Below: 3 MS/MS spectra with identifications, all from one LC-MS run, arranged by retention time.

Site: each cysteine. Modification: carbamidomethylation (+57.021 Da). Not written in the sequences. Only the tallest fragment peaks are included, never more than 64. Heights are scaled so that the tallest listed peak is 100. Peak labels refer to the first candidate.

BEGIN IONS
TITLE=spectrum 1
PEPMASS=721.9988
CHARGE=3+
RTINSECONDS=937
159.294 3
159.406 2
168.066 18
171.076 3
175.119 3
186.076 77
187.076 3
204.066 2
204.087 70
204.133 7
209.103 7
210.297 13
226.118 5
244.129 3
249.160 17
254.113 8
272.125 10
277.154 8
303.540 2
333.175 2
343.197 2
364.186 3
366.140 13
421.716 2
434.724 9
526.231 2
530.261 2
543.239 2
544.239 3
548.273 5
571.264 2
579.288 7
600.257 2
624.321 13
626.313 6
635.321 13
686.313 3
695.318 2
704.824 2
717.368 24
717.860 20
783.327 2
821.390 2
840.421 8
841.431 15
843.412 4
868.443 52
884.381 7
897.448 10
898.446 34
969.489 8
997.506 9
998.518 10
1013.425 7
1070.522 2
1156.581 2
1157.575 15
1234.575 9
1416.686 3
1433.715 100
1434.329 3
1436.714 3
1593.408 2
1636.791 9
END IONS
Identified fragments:
mz,ion
175.119,y(1)
624.321,y(5)
868.443,y(7)
434.724,y(7)^2
969.489,y(8)
1157.575,y(10)
579.288,y(10)^2
277.154,b(2)
364.186,b(3)
548.273,b(5)-H2O
249.160,a(2)
168.066,HexNAc-2H2O
186.076,HexNAc-H2O
204.087,HexNAc
366.140,HexHexNAc
717.368,Y0^2
1433.715,Y0
1636.791,Y1
Assignment: YLSTTPFPSQHR plus O-linked sugar of composition HexNAc2Hex2 (+730.264 Da), site not determined
How sure: 90%

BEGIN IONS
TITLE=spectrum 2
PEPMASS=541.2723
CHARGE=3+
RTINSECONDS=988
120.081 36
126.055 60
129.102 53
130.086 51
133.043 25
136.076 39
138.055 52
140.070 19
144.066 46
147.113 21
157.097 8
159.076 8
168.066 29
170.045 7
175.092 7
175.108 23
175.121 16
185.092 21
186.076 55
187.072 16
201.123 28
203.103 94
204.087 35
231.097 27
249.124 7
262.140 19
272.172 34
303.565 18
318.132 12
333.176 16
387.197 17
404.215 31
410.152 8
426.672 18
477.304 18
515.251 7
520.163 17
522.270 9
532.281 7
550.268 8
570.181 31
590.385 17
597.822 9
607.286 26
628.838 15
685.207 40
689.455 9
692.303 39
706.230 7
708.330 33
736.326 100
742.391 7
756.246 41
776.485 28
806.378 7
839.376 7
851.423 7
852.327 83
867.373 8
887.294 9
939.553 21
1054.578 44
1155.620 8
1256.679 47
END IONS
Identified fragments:
mz,ion
147.113,y(1)
477.304,y(4)
590.385,y(5)
689.455,y(6)
776.485,y(7)
939.553,y(8)
1054.578,y(9)
1155.620,y(10)
203.103,b(2)
318.132,b(3)
129.102,y(1)-H2O
130.086,y(1)-NH3
185.092,b(2)-H2O
175.108,a(2)
138.055,HexNAc fragment
144.066,HexNAc fragment
168.066,HexNAc-2H2O
186.076,HexNAc-H2O
204.087,HexNAc
628.838,Y0^2
1256.679,Y0
136.076,immonium Y
Assignment: TTDYSVLTTKK with O-linked sugar of composition HexNAc1Hex1 (+365.132 Da); the site is not settled
How sure: 90%

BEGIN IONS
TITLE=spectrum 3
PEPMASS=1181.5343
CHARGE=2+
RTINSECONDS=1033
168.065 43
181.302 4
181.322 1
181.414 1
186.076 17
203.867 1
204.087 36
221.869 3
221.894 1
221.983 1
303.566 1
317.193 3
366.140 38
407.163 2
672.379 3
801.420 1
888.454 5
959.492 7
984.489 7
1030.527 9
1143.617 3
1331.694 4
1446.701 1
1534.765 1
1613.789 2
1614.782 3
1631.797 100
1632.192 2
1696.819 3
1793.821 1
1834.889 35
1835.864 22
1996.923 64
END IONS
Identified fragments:
mz,ion
317.193,y(3)
672.379,y(6)
801.420,y(7)
888.454,y(8)
959.492,y(9)
1030.527,y(10)
1143.617,y(11)
1331.694,y(13)
168.065,HexNAc-2H2O
186.076,HexNAc-H2O
204.087,HexNAc
366.140,HexHexNAc
1631.797,Y0
1834.889,Y1
Assignment: GQDSTIAASEQQVAAR with O-linked sugar of composition HexNAc2Hex2 (+730.264 Da) (unlocalised)
How sure: 90%

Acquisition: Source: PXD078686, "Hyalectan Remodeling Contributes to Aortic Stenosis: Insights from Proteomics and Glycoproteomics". The sample was sourced from Homo sapiens. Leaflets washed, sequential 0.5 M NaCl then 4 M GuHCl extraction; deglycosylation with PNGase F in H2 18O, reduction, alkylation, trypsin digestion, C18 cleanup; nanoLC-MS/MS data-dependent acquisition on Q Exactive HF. Conditions of this sample: material: aortic valve leaflet; extract: 4 M guanidine hydrochloride extract (core matrisome), deglycosylated. Digestion enzyme: trypsin. How were the spectra acquired? On Q Exactive HF, using HCD.